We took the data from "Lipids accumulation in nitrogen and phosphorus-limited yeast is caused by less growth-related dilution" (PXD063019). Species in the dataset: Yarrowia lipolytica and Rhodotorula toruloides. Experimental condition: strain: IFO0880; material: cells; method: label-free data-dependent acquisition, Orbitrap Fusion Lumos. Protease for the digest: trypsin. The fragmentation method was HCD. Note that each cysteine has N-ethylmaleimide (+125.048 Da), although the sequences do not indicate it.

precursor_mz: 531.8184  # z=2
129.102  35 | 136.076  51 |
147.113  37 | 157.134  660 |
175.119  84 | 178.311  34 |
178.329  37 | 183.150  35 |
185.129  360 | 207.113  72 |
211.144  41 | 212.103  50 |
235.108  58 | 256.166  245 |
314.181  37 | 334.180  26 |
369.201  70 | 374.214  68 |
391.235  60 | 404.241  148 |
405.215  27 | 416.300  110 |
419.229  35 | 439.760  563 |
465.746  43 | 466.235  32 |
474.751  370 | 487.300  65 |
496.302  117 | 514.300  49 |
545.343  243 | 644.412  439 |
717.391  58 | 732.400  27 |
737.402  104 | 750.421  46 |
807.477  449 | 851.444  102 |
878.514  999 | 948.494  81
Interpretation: AIAYVELRK
P(correct): 0.99
Modifications: none
Elemental formula: C49H83N13O13
Explained intensity: 77%
Backbone bonds with an ion: 7 of 8
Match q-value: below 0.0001
Order not fixed by the main ion series: L7-R8
What each peak is:
878.514  y7
157.134  a2
439.760  y7++
807.477  y6
644.412  y5
185.129  b2
256.166  b3
545.343  y4
404.241  y6++
496.302  y8++
416.300  y3
207.113  AY-CO internal
487.300  y8-H2O++
391.235  a4
235.108  AY internal
136.076  Imm-Y
147.113  y1
129.102  y1-H2O
419.229  b4
334.180  AYV internal